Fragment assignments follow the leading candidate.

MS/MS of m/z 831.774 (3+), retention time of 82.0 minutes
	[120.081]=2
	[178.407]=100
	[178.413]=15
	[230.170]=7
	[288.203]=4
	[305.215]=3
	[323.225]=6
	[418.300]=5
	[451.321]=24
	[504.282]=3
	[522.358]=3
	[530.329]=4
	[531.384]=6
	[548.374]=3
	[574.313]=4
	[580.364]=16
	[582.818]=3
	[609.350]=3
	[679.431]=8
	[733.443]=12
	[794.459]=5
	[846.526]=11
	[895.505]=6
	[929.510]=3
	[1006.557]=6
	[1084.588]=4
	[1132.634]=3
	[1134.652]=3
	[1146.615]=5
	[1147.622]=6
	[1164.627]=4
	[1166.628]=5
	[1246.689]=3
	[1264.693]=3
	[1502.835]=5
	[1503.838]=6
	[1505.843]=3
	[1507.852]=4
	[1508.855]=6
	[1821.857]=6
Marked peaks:
* 451.32 = y1
* 580.36 = y2
* 733.44 = b4
* 846.53 = b5
* 679.43 = y3
* 531.38 = b2
* 1147.62 = b8-H2O+i
* 895.51 = y5
* 1006.56 = b6
* 1166.63 = y8-CH4SO
* 1146.62 = b8-H2O
* 794.46 = y4
* 418.30 = b1
* 1164.63 = b8
* 305.22 = tag ion
Best hit: [TMTpro]-LLSDLC[Carbamidomethyl]GTVM[Oxidation]STTDVEK[TMTpro] [99%]
Theoretical neutral mass: 2492.2999 Da
Share of listed intensity explained: 37%
Protein's organism: Homo sapiens
Observed mass: 2492.300 Da
Order taken from the database: S3-D4, G7-T8, V9-T12

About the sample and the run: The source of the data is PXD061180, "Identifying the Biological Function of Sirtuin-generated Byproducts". Biological source: Homo sapiens. Sample conditions: strain: HCT116; material: cell lysate; extract: soluble fraction after 48-58 °C heat gradient; multiplexed treatments: water control, O-acetyl-ADP-ribose, ADP-ribose, nicotinamide, NAD, AMP (1 mM each). The protease used was trypsin. Peptides were fragmented with HCD and the spectra were recorded on Orbitrap Fusion Lumos.